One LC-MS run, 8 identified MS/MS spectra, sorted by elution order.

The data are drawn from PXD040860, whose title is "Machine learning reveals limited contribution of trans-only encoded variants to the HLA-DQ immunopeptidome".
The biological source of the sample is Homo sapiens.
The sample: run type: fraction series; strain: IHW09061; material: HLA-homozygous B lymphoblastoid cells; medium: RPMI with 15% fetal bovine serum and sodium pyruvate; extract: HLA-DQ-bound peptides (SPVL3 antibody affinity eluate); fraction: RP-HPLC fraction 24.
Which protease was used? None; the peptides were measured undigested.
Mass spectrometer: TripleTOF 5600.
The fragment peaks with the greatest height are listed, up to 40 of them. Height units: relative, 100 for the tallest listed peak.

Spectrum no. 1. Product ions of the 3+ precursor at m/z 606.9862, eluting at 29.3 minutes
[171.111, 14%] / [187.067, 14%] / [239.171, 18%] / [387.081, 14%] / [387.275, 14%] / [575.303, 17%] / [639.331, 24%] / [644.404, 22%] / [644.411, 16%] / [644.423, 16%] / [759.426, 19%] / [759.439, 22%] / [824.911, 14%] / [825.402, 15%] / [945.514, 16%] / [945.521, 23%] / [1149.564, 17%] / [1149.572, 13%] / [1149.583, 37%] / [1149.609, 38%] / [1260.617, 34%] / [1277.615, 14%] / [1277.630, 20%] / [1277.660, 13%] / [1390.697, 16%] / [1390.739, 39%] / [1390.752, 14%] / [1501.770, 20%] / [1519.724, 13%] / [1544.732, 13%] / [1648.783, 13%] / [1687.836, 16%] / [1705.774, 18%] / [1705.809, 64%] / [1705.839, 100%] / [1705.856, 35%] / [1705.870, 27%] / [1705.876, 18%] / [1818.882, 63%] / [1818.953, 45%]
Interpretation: LGEELQGFWDKEVLR 99%
Modified residues: none
Formula: C83H127N21O25
Backbone bonds with an ion: 9 of 14
Protein: ATP-binding cassette sub-family C member 4 (ABCC4, O15439)
Protein positions: 56-70
Taxon: Homo sapiens
Residues whose order the peaks leave open: G7-F8, K11-E12, V13-R15
What each peak is:
[171.111, 14%] = b2 / [187.067, 14%] = unassigned / [239.171, 18%] = unassigned / [387.081, 14%] = unassigned / [387.275, 14%] = y3 / [575.303, 17%] = y9 2+ / [639.331, 24%] = y10 2+ / [644.404, 22%] = unassigned / [644.411, 16%] = y5 / [644.423, 16%] = unassigned / [759.426, 19%] = unassigned / [759.439, 22%] = y6 / [824.911, 14%] = y13 2+ / [825.402, 15%] = unassigned / [945.514, 16%] = y7 / [945.521, 23%] = unassigned / [1149.564, 17%] = unassigned / [1149.572, 13%] = unassigned / [1149.583, 37%] = unassigned / [1149.609, 38%] = y9 / [1260.617, 34%] = y10-NH3 / [1277.615, 14%] = unassigned / [1277.630, 20%] = unassigned / [1277.660, 13%] = y10 / [1390.697, 16%] = unassigned / [1390.739, 39%] = unassigned / [1390.752, 14%] = y11 / [1501.770, 20%] = y12-H2O / [1519.724, 13%] = unassigned / [1544.732, 13%] = unassigned / [1648.783, 13%] = unassigned / [1687.836, 16%] = y14-H2O / [1705.774, 18%] = unassigned / [1705.809, 64%] = unassigned / [1705.839, 100%] = unassigned / [1705.856, 35%] = y14 / [1705.870, 27%] = unassigned / [1705.876, 18%] = unassigned / [1818.882, 63%] = unassigned / [1818.953, 45%] = unassigned

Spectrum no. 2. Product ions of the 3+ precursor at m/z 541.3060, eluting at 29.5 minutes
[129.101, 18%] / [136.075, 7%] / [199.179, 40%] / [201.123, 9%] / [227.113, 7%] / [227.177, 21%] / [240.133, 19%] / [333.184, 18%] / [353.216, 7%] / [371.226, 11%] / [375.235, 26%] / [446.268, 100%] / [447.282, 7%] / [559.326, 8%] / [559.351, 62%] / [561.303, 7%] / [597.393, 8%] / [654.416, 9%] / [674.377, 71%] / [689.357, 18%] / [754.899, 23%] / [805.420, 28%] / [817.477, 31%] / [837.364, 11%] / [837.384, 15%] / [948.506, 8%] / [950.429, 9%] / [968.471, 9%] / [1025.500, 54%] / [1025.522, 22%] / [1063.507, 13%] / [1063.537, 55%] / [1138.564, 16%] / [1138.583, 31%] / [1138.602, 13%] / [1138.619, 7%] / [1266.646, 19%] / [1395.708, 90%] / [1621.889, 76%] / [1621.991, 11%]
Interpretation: LLEKLGYMDLASRL 99%
Modified residues: none
Formula: C73H124N18O21S
Backbone bonds with an ion: 10 of 13
Protein: Leucyl-cystinyl aminopeptidase (LNPEP, Q9UIQ6)
Protein positions: 778-791
Taxon: Homo sapiens
Residues whose order the peaks leave open: E3-K4, S12-L14
What each peak is:
[129.101, 18%] = unassigned / [136.075, 7%] = imm(Y) / [199.179, 40%] = a2 / [201.123, 9%] = unassigned / [227.113, 7%] = unassigned / [227.177, 21%] = b2 / [240.133, 19%] = unassigned / [333.184, 18%] = unassigned / [353.216, 7%] = internal-LEK-H2O / [371.226, 11%] = internal-LEK / [375.235, 26%] = y3 / [446.268, 100%] = y4 / [447.282, 7%] = unassigned / [559.326, 8%] = unassigned / [559.351, 62%] = y5 / [561.303, 7%] = unassigned / [597.393, 8%] = b5 / [654.416, 9%] = b6 / [674.377, 71%] = y6 / [689.357, 18%] = y12-H2O 2+ / [754.899, 23%] = y13 2+ / [805.420, 28%] = y7 / [817.477, 31%] = b7 / [837.364, 11%] = unassigned / [837.384, 15%] = unassigned / [948.506, 8%] = b8 / [950.429, 9%] = unassigned / [968.471, 9%] = y8 / [1025.500, 54%] = y9 / [1025.522, 22%] = unassigned / [1063.507, 13%] = unassigned / [1063.537, 55%] = b9 / [1138.564, 16%] = unassigned / [1138.583, 31%] = y10 / [1138.602, 13%] = unassigned / [1138.619, 7%] = unassigned / [1266.646, 19%] = unassigned / [1395.708, 90%] = y12 / [1621.889, 76%] = precursor / [1621.991, 11%] = unassigned

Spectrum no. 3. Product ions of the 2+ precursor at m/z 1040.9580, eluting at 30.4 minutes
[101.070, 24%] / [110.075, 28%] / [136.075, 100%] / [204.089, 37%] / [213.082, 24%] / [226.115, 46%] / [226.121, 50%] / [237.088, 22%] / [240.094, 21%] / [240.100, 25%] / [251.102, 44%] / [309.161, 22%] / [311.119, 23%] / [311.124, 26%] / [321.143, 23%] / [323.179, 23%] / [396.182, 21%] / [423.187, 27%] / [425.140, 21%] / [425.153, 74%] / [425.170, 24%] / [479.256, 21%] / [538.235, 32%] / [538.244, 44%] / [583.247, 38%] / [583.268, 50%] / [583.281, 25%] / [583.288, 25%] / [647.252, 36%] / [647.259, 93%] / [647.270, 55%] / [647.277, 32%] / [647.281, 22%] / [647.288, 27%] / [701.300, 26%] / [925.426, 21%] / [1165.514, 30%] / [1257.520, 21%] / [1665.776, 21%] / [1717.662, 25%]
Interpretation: (ac)-MHNLYSITGYPDPPGTM(ox)E 85%; anything else 15%
Modified residues: acetylation on the N-terminus and oxidation on M17
Formula: C91H133N21O31S2
Backbone bonds with an ion: 5 of 17
Protein: C-type lectin domain family 17, member A (CLEC17A, Q6ZS10)
Protein positions: 1-18
Taxon: Homo sapiens
Residues whose order the peaks leave open: M1-H2, S6-D12, P13-E18
What each peak is:
[101.070, 24%] = unassigned / [110.075, 28%] = unassigned / [136.075, 100%] = imm(Y) / [204.089, 37%] = unassigned / [213.082, 24%] = unassigned / [226.115, 46%] = unassigned / [226.121, 50%] = unassigned / [237.088, 22%] = unassigned / [240.094, 21%] = unassigned / [240.100, 25%] = unassigned / [251.102, 44%] = unassigned / [309.161, 22%] = unassigned / [311.119, 23%] = b2 / [311.124, 26%] = unassigned / [321.143, 23%] = unassigned / [323.179, 23%] = unassigned / [396.182, 21%] = unassigned / [423.187, 27%] = unassigned / [425.140, 21%] = unassigned / [425.153, 74%] = b3 / [425.170, 24%] = unassigned / [479.256, 21%] = unassigned / [538.235, 32%] = unassigned / [538.244, 44%] = b4 / [583.247, 38%] = unassigned / [583.268, 50%] = y6-CH4SO / [583.281, 25%] = unassigned / [583.288, 25%] = unassigned / [647.252, 36%] = unassigned / [647.259, 93%] = unassigned / [647.270, 55%] = y6 / [647.277, 32%] = unassigned / [647.281, 22%] = unassigned / [647.288, 27%] = unassigned / [701.300, 26%] = b5 / [925.426, 21%] = unassigned / [1165.514, 30%] = unassigned / [1257.520, 21%] = unassigned / [1665.776, 21%] = unassigned / [1717.662, 25%] = unassigned

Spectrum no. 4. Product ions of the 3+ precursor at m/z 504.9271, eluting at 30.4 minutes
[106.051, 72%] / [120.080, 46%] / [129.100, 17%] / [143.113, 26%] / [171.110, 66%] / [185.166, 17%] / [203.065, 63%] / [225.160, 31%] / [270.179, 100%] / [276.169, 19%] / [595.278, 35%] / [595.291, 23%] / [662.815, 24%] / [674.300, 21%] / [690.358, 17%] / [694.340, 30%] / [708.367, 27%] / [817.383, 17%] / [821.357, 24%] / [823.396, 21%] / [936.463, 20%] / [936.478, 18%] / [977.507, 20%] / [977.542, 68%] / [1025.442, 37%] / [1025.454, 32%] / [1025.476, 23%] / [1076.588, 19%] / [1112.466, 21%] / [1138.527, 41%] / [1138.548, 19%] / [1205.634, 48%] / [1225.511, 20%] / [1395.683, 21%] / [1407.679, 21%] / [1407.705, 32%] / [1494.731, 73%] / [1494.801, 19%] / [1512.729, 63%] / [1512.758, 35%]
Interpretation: VAVIGFFKDVESDS 90%
Modified residues: none
Formula: C69H105N15O23
Backbone bonds with an ion: 6 of 13
Protein: Protein disulfide-isomerase (P4HB, P07237)
Protein positions: 155-168
Taxon: Homo sapiens
Residues whose order the peaks leave open: V1-A2, I4-D9, S12-D13
What each peak is:
[106.051, 72%] = y1 / [120.080, 46%] = imm(F) / [129.100, 17%] = unassigned / [143.113, 26%] = unassigned / [171.110, 66%] = b2 / [185.166, 17%] = unassigned / [203.065, 63%] = y2-H2O / [225.160, 31%] = unassigned / [270.179, 100%] = b3 / [276.169, 19%] = internal-FK / [595.278, 35%] = unassigned / [595.291, 23%] = unassigned / [662.815, 24%] = y12-H2O 2+ / [674.300, 21%] = unassigned / [690.358, 17%] = unassigned / [694.340, 30%] = unassigned / [708.367, 27%] = unassigned / [817.383, 17%] = unassigned / [821.357, 24%] = unassigned / [823.396, 21%] = unassigned / [936.463, 20%] = unassigned / [936.478, 18%] = unassigned / [977.507, 20%] = unassigned / [977.542, 68%] = b9 / [1025.442, 37%] = unassigned / [1025.454, 32%] = unassigned / [1025.476, 23%] = unassigned / [1076.588, 19%] = b10 / [1112.466, 21%] = y10-H2O / [1138.527, 41%] = unassigned / [1138.548, 19%] = unassigned / [1205.634, 48%] = b11 / [1225.511, 20%] = unassigned / [1395.683, 21%] = y13-H2O / [1407.679, 21%] = unassigned / [1407.705, 32%] = b13 / [1494.731, 73%] = unassigned / [1494.801, 19%] = unassigned / [1512.729, 63%] = unassigned / [1512.758, 35%] = unassigned

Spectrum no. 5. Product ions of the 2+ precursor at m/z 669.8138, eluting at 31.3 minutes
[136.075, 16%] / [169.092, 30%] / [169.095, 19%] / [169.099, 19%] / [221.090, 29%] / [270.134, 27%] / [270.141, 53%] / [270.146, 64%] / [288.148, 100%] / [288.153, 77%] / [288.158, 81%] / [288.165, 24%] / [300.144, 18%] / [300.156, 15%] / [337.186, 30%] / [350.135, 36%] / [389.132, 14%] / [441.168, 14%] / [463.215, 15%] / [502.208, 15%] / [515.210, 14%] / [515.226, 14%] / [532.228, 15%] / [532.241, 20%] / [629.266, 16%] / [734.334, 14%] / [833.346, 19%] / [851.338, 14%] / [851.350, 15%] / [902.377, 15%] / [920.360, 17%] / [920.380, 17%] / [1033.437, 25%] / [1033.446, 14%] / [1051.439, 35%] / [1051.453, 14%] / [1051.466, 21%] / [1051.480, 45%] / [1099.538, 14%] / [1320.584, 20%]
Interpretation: YGELSDWSLPAT 90%
Modified residues: none
Formula: C61H87N13O21
Backbone bonds with an ion: 5 of 11
Protein: Interleukin-27 subunit beta (EBI3, Q14213)
Protein positions: 211-222
Taxon: Homo sapiens
Residues whose order the peaks leave open: Y1-G2, S5-W7, S8-L9, P10-T12
What each peak is:
[136.075, 16%] = imm(Y) / [169.092, 30%] = unassigned / [169.095, 19%] = unassigned / [169.099, 19%] = unassigned / [221.090, 29%] = b2 / [270.134, 27%] = unassigned / [270.141, 53%] = unassigned / [270.146, 64%] = y3-H2O / [288.148, 100%] = unassigned / [288.153, 77%] = y3 / [288.158, 81%] = unassigned / [288.165, 24%] = unassigned / [300.144, 18%] = unassigned / [300.156, 15%] = unassigned / [337.186, 30%] = unassigned / [350.135, 36%] = b3 / [389.132, 14%] = unassigned / [441.168, 14%] = unassigned / [463.215, 15%] = b4 / [502.208, 15%] = unassigned / [515.210, 14%] = unassigned / [515.226, 14%] = unassigned / [532.228, 15%] = unassigned / [532.241, 20%] = b5-H2O / [629.266, 16%] = unassigned / [734.334, 14%] = unassigned / [833.346, 19%] = b7-H2O / [851.338, 14%] = unassigned / [851.350, 15%] = b7 / [902.377, 15%] = unassigned / [920.360, 17%] = unassigned / [920.380, 17%] = unassigned / [1033.437, 25%] = unassigned / [1033.446, 14%] = b9-H2O / [1051.439, 35%] = unassigned / [1051.453, 14%] = unassigned / [1051.466, 21%] = b9 / [1051.480, 45%] = unassigned / [1099.538, 14%] = unassigned / [1320.584, 20%] = unassigned

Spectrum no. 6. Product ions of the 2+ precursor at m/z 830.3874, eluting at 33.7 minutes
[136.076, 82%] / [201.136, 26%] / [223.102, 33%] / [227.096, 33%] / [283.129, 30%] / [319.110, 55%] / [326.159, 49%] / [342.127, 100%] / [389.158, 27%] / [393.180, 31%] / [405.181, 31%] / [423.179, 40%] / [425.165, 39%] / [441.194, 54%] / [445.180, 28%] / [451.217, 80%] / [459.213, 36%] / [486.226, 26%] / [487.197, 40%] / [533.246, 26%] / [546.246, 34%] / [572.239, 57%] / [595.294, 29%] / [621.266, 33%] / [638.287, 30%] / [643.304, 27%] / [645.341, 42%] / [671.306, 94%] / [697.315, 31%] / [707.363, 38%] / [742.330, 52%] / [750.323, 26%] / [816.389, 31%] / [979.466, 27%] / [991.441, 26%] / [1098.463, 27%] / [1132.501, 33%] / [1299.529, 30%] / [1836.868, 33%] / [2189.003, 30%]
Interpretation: DPEVMVAFQDVAQNP 99%
Modified residues: none
Formula: C72H110N18O25S
Backbone bonds with an ion: 7 of 14
Residues whose order the peaks leave open: D1-E3, F8-Q9, V11-P15
What each peak is:
[136.076, 82%] = unassigned / [201.136, 26%] = unassigned / [223.102, 33%] = unassigned / [227.096, 33%] = unassigned / [283.129, 30%] = unassigned / [319.110, 55%] = unassigned / [326.159, 49%] = unassigned / [342.127, 100%] = b3 / [389.158, 27%] = unassigned / [393.180, 31%] = unassigned / [405.181, 31%] = unassigned / [423.179, 40%] = b4-H2O / [425.165, 39%] = unassigned / [441.194, 54%] = b4 / [445.180, 28%] = unassigned / [451.217, 80%] = unassigned / [459.213, 36%] = unassigned / [486.226, 26%] = unassigned / [487.197, 40%] = unassigned / [533.246, 26%] = unassigned / [546.246, 34%] = unassigned / [572.239, 57%] = b5 / [595.294, 29%] = unassigned / [621.266, 33%] = unassigned / [638.287, 30%] = unassigned / [643.304, 27%] = y6 / [645.341, 42%] = unassigned / [671.306, 94%] = b6 / [697.315, 31%] = unassigned / [707.363, 38%] = unassigned / [742.330, 52%] = b7 / [750.323, 26%] = unassigned / [816.389, 31%] = unassigned / [979.466, 27%] = unassigned / [991.441, 26%] = unassigned / [1098.463, 27%] = unassigned / [1132.501, 33%] = b10 / [1299.529, 30%] = unassigned / [1836.868, 33%] = unassigned / [2189.003, 30%] = unassigned

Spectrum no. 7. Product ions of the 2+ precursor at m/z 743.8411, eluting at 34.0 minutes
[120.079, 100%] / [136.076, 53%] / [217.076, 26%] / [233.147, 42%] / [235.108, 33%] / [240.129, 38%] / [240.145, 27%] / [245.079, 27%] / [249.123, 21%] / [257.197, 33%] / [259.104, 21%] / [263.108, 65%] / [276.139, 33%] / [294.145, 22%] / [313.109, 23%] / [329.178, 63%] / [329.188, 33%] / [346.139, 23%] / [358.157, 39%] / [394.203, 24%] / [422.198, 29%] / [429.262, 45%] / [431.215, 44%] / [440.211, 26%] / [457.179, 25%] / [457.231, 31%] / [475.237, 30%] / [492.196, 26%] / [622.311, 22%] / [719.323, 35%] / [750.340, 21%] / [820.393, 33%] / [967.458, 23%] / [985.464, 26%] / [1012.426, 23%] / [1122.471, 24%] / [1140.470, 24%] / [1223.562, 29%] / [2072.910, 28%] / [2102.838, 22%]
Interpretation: GSLEDFTDFQGGTL 90%
Modified residues: none
Formula: C65H95N15O25
Backbone bonds with an ion: 6 of 13
Protein: Tapasin-related protein (TAPBPL, Q9BX59)
Protein positions: 73-86
Taxon: Homo sapiens
Residues whose order the peaks leave open: G1-D5, F6-T7, T13-L14
What each peak is:
[120.079, 100%] = imm(F) / [136.076, 53%] = unassigned / [217.076, 26%] = unassigned / [233.147, 42%] = y2 / [235.108, 33%] = unassigned / [240.129, 38%] = b3-H2O / [240.145, 27%] = unassigned / [245.079, 27%] = unassigned / [249.123, 21%] = unassigned / [257.197, 33%] = unassigned / [259.104, 21%] = unassigned / [263.108, 65%] = unassigned / [276.139, 33%] = unassigned / [294.145, 22%] = unassigned / [313.109, 23%] = unassigned / [329.178, 63%] = y4-H2O / [329.188, 33%] = unassigned / [346.139, 23%] = unassigned / [358.157, 39%] = internal-LED / [394.203, 24%] = unassigned / [422.198, 29%] = unassigned / [429.262, 45%] = unassigned / [431.215, 44%] = unassigned / [440.211, 26%] = unassigned / [457.179, 25%] = unassigned / [457.231, 31%] = y5-H2O / [475.237, 30%] = unassigned / [492.196, 26%] = unassigned / [622.311, 22%] = y6 / [719.323, 35%] = y7-H2O / [750.340, 21%] = b7 / [820.393, 33%] = y8-H2O / [967.458, 23%] = y9-H2O / [985.464, 26%] = y9 / [1012.426, 23%] = b9 / [1122.471, 24%] = b10-H2O / [1140.470, 24%] = b10 / [1223.562, 29%] = unassigned / [2072.910, 28%] = unassigned / [2102.838, 22%] = unassigned

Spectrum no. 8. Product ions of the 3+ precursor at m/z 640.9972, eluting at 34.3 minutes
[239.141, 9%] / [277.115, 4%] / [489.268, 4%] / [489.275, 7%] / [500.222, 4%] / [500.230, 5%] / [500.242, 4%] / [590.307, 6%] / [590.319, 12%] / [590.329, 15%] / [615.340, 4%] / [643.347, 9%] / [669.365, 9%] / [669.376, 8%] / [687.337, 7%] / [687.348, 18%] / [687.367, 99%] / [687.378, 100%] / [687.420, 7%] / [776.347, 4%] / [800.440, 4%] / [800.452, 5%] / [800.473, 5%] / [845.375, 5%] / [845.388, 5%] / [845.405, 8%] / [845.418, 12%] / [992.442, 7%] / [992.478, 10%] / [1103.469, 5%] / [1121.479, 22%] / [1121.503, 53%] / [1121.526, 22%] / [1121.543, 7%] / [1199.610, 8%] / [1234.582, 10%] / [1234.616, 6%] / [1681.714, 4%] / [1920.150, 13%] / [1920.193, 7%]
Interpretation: FPTPSISDFEIPTSNIR 90%
Modified residues: none
Formula: C87H133N21O28
Backbone bonds with an ion: 7 of 16
Protein: T-lymphocyte activation antigen CD80 (CD80, P33681)
Protein positions: 142-158
Taxon: Homo sapiens
Residues whose order the peaks leave open: F1-I6, S7-D8, S14-R17
What each peak is:
[239.141, 9%] = unassigned / [277.115, 4%] = unassigned / [489.268, 4%] = unassigned / [489.275, 7%] = y4 / [500.222, 4%] = unassigned / [500.230, 5%] = unassigned / [500.242, 4%] = unassigned / [590.307, 6%] = unassigned / [590.319, 12%] = unassigned / [590.329, 15%] = y5 / [615.340, 4%] = unassigned / [643.347, 9%] = b6 / [669.365, 9%] = y6-H2O / [669.376, 8%] = unassigned / [687.337, 7%] = unassigned / [687.348, 18%] = y12-H2O 2+ / [687.367, 99%] = unassigned / [687.378, 100%] = y6 / [687.420, 7%] = unassigned / [776.347, 4%] = unassigned / [800.440, 4%] = unassigned / [800.452, 5%] = y7 / [800.473, 5%] = unassigned / [845.375, 5%] = unassigned / [845.388, 5%] = unassigned / [845.405, 8%] = b8 / [845.418, 12%] = unassigned / [992.442, 7%] = unassigned / [992.478, 10%] = b9 / [1103.469, 5%] = unassigned / [1121.479, 22%] = unassigned / [1121.503, 53%] = unassigned / [1121.526, 22%] = b10 / [1121.543, 7%] = unassigned / [1199.610, 8%] = unassigned / [1234.582, 10%] = unassigned / [1234.616, 6%] = b11 / [1681.714, 4%] = unassigned / [1920.150, 13%] = unassigned / [1920.193, 7%] = unassigned